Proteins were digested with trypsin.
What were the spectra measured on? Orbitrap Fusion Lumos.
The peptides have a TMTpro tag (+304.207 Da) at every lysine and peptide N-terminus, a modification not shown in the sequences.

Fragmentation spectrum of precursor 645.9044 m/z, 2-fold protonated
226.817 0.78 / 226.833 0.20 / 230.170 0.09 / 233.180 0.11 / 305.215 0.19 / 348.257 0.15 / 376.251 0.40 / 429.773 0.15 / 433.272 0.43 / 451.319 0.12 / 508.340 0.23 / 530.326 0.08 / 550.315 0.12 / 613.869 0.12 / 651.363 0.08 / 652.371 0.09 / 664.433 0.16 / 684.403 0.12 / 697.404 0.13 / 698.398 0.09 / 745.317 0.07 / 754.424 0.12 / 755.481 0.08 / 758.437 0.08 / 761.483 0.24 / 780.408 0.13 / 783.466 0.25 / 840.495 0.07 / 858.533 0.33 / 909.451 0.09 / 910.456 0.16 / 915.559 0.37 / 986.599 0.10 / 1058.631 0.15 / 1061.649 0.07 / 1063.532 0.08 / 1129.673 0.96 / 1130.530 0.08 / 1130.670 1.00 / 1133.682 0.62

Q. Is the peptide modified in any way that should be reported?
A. The answer is no.

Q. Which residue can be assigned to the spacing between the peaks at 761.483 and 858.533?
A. Gap 97.050: proline (P), residue mass 97.053.

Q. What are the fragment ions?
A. tag ion = 305.22; a1 = 348.26; b1 = 376.25; y6²⁺ = 429.77; b2 = 433.27; y1 = 451.32; y2 = 508.34; b3 = 530.33; y4 = 664.43; b5 = 684.40; y5 = 761.48; b6 = 783.47; b7 = 840.50; y6 = 858.53; y7 = 915.56

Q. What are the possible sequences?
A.
* AGPPGVGK 99%

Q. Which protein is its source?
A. Lon protease (lon, Q6MH16), residues 353 to 360.

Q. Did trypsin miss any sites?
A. No missed cleavages.